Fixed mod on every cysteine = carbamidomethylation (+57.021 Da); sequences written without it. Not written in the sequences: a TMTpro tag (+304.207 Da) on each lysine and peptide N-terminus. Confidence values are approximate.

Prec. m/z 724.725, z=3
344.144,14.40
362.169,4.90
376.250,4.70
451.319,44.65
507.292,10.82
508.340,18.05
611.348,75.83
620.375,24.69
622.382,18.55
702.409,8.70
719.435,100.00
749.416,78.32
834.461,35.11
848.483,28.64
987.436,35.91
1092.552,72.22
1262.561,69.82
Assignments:
mz,ion
451.319,y1 +K
508.340,y2 +G
622.382,y3 +N
719.435,y4 +P
834.461,y5 +D
376.250,b1 +A
507.292,b2 +M
620.375,b3 +I
749.416,b4 +E
848.483,b5 +V
1092.552,b7 +ED
702.409,y4-NH3
344.144,internal VED
362.169,internal DFV
Proposed sequence: AMIEVEDFVDPNGK
Probability correct: 99%
Molecular formula: C84[13C]14H156N18[15N]4O30S
Matched intensity: 72%
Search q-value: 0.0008
From protein: Golgi-specific brefeldin A-resistance guanine nucleotide exchange factor 1 (GBF1, Q92538)
Organism: Homo sapiens
Observed mass: 2171.153 Da
Order not shown by the fragments: E6-D7, F8-V9

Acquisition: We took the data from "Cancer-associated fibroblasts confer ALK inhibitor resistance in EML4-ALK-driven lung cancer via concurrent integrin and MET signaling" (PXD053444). Sample source (organism): Homo sapiens. Sample details: run type: fraction series; extract: whole proteome (no phospho-enrichment); tmt channels: vehicle (DMSO) or ALK inhibitor (AL1), monoculture or coculture with fibroblasts, 4 replicates each; fraction: 11. Cleaved with trypsin. Instrument for these spectra: Q Exactive.